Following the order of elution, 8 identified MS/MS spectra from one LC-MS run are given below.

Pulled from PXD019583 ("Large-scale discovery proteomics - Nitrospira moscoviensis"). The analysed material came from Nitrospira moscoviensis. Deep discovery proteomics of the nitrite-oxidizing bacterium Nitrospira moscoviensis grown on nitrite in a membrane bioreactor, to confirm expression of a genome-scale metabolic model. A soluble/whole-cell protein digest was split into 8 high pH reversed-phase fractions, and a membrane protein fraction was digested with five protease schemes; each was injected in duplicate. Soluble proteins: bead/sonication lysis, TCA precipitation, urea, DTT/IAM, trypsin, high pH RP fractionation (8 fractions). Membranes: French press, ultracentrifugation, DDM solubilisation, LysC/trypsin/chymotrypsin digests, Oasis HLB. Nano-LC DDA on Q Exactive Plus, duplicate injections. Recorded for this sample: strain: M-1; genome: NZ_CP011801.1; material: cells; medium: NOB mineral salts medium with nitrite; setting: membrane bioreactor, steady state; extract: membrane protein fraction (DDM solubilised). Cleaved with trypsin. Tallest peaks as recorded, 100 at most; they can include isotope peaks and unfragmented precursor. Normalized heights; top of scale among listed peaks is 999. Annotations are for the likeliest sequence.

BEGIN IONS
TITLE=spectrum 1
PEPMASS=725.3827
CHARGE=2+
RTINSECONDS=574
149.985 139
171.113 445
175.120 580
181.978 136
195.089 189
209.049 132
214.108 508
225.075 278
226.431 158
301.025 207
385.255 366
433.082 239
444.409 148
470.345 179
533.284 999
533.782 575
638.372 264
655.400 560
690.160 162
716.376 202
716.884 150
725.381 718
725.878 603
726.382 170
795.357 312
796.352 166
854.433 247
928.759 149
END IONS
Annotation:
171.113 b2
175.120 y1
195.089 int(GH)
385.255 y3
533.284 y9²⁺
533.782 y9²⁺ isotope
638.372 y5-NH3
655.400 y5
716.376 precursor-H2O²⁺
716.884 precursor-H2O²⁺ isotope
725.381 precursor²⁺
725.878 precursor²⁺ isotope
726.382 precursor²⁺ 2nd isotope
795.357 b8
854.433 y7-NH3
ID: VAVDGHTDNRPIR (confidence 90%)
Elemental formula: C60H100N22O20
Bonds covered: 5 of 12

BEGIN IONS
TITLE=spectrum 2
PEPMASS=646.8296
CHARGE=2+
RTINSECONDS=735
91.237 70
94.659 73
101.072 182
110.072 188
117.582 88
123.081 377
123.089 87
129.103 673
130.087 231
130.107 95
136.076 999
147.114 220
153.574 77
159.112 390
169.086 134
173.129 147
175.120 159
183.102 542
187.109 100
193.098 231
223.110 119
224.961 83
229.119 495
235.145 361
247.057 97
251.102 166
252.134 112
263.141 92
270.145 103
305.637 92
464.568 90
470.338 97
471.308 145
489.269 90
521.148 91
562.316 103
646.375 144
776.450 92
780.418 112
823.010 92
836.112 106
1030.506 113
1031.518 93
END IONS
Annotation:
129.103 y1-H2O
130.087 y1-NH3
130.107 y1-H2O isotope
136.076 Y immonium
147.114 y1
235.145 a2
263.141 b2
489.269 y4
780.418 y6
1030.506 y8
1031.518 y8 isotope
ID: VYSYYKNEVK (confidence 90%)
Elemental formula: C61H89N13O18
Bonds covered: 4 of 9

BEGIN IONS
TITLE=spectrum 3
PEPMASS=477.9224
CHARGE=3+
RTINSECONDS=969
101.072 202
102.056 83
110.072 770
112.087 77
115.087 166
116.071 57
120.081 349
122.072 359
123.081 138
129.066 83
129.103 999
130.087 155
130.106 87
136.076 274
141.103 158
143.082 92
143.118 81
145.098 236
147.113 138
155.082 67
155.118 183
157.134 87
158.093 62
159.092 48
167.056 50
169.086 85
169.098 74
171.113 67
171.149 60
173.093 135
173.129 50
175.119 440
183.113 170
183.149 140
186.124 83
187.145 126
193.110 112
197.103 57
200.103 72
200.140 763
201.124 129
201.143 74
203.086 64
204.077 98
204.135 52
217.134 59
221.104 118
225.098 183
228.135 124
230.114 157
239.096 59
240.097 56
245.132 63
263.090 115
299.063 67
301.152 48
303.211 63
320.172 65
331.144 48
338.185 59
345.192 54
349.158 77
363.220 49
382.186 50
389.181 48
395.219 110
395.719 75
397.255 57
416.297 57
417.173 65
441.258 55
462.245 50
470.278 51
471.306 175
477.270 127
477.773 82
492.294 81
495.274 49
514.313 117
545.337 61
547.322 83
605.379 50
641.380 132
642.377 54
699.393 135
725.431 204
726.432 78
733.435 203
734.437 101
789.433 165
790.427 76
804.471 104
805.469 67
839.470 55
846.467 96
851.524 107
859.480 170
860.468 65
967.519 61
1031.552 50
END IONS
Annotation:
101.072 Q immonium
112.087 R-NH3 immonium
115.087 a2
120.081 F immonium
143.082 b2
158.093 y1-NH3
175.119 y1
303.211 y2
514.313 y4
699.393 y6
846.467 y7
ID: AAQMALFGQPNKR (confidence 90%)
Elemental formula: C62H102N20O17S
Bonds covered: 6 of 12

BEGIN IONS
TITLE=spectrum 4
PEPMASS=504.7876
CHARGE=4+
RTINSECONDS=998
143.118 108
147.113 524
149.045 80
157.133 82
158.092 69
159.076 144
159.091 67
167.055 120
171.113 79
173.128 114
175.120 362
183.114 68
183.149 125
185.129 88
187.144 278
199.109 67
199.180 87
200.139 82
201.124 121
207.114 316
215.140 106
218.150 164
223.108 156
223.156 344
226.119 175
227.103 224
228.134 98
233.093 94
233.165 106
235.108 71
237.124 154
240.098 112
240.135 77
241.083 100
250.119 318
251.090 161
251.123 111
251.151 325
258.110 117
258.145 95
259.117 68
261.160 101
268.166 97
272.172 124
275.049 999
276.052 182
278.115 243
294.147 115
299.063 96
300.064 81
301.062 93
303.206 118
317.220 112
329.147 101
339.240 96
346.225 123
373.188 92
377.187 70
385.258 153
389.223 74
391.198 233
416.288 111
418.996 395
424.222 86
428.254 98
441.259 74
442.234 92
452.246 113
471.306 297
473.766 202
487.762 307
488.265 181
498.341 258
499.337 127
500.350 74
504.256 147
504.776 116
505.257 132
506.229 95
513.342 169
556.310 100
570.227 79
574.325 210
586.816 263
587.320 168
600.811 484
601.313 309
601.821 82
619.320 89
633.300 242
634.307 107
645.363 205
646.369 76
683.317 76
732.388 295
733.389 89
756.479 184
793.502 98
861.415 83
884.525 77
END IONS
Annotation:
147.113 y1
200.139 y2-H2O
201.124 y2-NH3
218.150 y2
223.156 a2
251.151 b2
317.220 y3
346.225 b3-H2O
428.254 y4-NH3
556.310 y5-H2O
574.325 y5
645.363 y6
646.369 y6 isotope
732.388 y7
733.389 y7 isotope
ID: HLLKHEKDIGLSAEQVAK (confidence 90%)
Elemental formula: C89H150N26O27
Bonds covered: 7 of 17

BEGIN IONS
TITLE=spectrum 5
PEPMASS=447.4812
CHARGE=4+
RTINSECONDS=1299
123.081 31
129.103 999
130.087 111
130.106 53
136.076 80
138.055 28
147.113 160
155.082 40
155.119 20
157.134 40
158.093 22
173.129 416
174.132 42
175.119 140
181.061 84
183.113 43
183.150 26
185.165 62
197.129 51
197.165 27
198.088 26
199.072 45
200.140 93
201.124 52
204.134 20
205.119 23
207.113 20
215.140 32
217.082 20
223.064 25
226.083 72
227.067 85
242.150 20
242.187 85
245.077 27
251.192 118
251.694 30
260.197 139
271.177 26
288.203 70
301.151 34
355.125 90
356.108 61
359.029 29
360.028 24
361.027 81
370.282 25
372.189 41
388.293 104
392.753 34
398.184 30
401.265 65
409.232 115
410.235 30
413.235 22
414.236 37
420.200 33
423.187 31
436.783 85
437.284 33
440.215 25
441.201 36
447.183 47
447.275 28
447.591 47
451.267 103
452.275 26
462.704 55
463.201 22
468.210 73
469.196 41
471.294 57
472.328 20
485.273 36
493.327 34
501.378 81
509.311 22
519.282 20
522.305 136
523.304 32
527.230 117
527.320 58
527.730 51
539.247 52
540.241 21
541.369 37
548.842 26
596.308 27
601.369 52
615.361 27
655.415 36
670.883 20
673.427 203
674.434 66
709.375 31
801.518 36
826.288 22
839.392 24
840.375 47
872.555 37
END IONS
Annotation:
136.076 Y immonium
158.093 y1-NH3
175.119 y1
271.177 y2-NH3
288.203 y2
398.184 b7²⁺
451.267 y3
452.275 y3 isotope
462.704 b8²⁺
463.201 b8²⁺ isotope
522.305 y4
523.304 y4 isotope
527.230 b9²⁺
527.730 b9²⁺ isotope
596.308 precursor³⁺
ID: KVDEGEHEEVLAYLR (confidence 90%)
Elemental formula: C78H123N21O27
Bonds covered: 7 of 14

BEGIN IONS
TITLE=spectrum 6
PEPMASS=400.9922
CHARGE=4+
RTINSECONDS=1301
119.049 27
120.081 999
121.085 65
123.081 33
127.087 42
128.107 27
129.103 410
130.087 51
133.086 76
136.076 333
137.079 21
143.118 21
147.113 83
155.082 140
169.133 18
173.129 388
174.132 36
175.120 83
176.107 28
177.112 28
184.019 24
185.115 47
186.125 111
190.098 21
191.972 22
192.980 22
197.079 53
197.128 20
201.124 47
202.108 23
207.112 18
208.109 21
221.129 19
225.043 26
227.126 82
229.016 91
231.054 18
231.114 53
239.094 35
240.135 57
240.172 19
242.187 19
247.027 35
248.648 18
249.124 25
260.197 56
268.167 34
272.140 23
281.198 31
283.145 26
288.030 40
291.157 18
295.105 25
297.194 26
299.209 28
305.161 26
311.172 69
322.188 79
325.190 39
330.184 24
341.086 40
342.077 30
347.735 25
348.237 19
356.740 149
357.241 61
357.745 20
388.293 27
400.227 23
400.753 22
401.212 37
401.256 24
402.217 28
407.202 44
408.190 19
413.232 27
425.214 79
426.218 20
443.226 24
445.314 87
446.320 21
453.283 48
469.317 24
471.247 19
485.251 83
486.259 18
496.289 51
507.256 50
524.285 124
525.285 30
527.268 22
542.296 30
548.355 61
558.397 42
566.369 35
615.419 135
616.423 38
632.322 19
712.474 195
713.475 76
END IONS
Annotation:
120.081 F immonium
121.085 F immonium isotope
129.103 y1-H2O
130.087 y1-NH3
147.113 y1
242.187 y2-H2O
260.197 y2
268.167 int(PGI)
299.209 int(IGK)
311.172 b3-H2O
325.190 int(PGIG)
356.740 y7²⁺
357.241 y7²⁺ isotope
357.745 y7²⁺ 2nd isotope
388.293 y3
425.214 b4-H2O
426.218 b4-H2O isotope
443.226 b4
445.314 y4
446.320 y4 isotope
453.283 int(PGIGK)
485.251 b9-NH3²⁺
524.285 b5-H2O
525.285 b5-H2O isotope
542.296 b5
558.397 y5
566.369 int(PGIGKL)
615.419 y6
616.423 y6 isotope
712.474 y7
713.475 y7 isotope
ID: EAKNVFTVPGIGKLK (confidence 99%)
Elemental formula: C74H125N19O20
Bonds covered: 9 of 14

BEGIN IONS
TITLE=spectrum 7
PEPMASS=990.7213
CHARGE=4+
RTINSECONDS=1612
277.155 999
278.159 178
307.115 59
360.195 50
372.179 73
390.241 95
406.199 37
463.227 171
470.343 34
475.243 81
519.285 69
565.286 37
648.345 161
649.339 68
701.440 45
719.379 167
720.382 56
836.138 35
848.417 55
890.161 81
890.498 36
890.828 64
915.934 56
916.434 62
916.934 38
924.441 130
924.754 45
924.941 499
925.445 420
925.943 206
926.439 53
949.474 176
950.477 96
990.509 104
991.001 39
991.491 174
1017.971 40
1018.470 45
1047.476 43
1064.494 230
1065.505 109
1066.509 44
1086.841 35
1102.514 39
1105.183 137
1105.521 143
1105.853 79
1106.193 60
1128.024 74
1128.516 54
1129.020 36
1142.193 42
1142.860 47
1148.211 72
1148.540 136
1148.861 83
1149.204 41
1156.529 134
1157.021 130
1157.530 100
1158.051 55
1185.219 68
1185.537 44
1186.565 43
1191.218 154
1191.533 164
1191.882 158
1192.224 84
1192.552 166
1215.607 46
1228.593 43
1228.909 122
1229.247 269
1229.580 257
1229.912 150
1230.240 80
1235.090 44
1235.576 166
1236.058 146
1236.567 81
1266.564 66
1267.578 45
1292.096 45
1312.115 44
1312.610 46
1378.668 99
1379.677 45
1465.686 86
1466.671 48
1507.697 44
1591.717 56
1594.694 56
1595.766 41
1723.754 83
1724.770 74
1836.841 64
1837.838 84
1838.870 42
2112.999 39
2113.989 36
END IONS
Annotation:
277.155 b2
278.159 b2 isotope
360.195 y7²⁺
372.179 int(IEE)
390.241 b3
463.227 y4
475.243 y9²⁺
519.285 b4
565.286 b10-NH3²⁺
648.345 y6
719.379 y7
720.382 y7 isotope
848.417 y8
915.934 y17-NH3²⁺
916.434 y17-NH3²⁺ isotope
916.934 y17-NH3²⁺ 2nd isotope
924.441 y17²⁺
949.474 y9
950.477 y9 isotope
1047.476 y10-NH3
1064.494 y10
1065.505 y10 isotope
1066.509 y10 2nd isotope
1191.533 y23²⁺
1228.593 y35³⁺
1235.090 y24²⁺
1378.668 b12
1379.677 b12 isotope
2112.999 b20
2113.989 b20 isotope
ID: YLIEEGGIDRTMISAGGYADTRPVESNDTEAGKSSNR (confidence 90%)
Elemental formula: C164H263N49O63S
Bonds covered: 13 of 36

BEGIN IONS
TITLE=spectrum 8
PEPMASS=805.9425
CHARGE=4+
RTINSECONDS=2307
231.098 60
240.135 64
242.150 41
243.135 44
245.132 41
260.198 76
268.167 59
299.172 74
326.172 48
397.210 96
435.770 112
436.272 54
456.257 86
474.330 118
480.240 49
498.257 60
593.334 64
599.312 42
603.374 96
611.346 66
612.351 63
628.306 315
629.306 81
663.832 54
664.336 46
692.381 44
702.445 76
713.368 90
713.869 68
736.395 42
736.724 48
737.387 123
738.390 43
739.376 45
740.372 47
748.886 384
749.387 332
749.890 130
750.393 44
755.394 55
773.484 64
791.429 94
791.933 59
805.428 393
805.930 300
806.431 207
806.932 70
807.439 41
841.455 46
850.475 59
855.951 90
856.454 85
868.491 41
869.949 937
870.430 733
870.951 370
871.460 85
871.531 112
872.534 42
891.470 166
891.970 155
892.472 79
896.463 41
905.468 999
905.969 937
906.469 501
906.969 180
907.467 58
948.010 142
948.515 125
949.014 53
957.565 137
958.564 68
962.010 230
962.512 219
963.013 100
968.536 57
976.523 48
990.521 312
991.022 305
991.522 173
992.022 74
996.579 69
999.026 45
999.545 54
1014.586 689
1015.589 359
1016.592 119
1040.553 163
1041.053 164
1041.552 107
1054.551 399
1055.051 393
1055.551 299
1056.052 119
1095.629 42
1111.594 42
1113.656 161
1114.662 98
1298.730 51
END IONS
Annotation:
231.098 int(ET)
242.150 int(ALG)
243.135 int(IE)
260.198 y2
268.167 int(PAV)
299.172 int(LGQ)
397.210 int(PAVE)
435.770 y8²⁺
436.272 y8²⁺ isotope
456.257 b4
474.330 y4
498.257 int(PAVET)
599.312 b10²⁺
603.374 y5
611.346 int(PAVETL)
628.306 b6
629.306 b6 isotope
663.832 b11²⁺
664.336 b11²⁺ isotope
702.445 y6
713.368 b12²⁺
713.869 b12²⁺ isotope
736.395 b20³⁺
736.724 b20³⁺ isotope
740.372 b13-NH3²⁺
748.886 b13²⁺
749.387 b13²⁺ isotope
749.890 b13²⁺ 2nd isotope
750.393 b13²⁺ 3rd isotope
755.394 b21³⁺
773.484 y7
869.949 b15²⁺
896.463 b16-H2O²⁺
905.468 b16²⁺
905.969 b16²⁺ isotope
906.469 b16²⁺ 2nd isotope
906.969 b16²⁺ 3rd isotope
957.565 y9
958.564 y9 isotope
962.010 b17²⁺
962.512 b17²⁺ isotope
963.013 b17²⁺ 2nd isotope
990.521 b18²⁺
991.022 b18²⁺ isotope
991.522 b18²⁺ 2nd isotope
992.022 b18²⁺ 3rd isotope
996.579 y10-H2O
1014.586 y10
1015.589 y10 isotope
1016.592 y10 2nd isotope
1054.551 b19²⁺
1055.051 b19²⁺ isotope
1055.551 b19²⁺ 2nd isotope
1056.052 b19²⁺ 3rd isotope
1113.656 y11
1114.662 y11 isotope
1298.730 y13
ID: ALRDGDWQVREVAIEALGQVGSPAVETLLK (confidence 99%)
Elemental formula: C142H234N40O45
Bonds covered: 19 of 29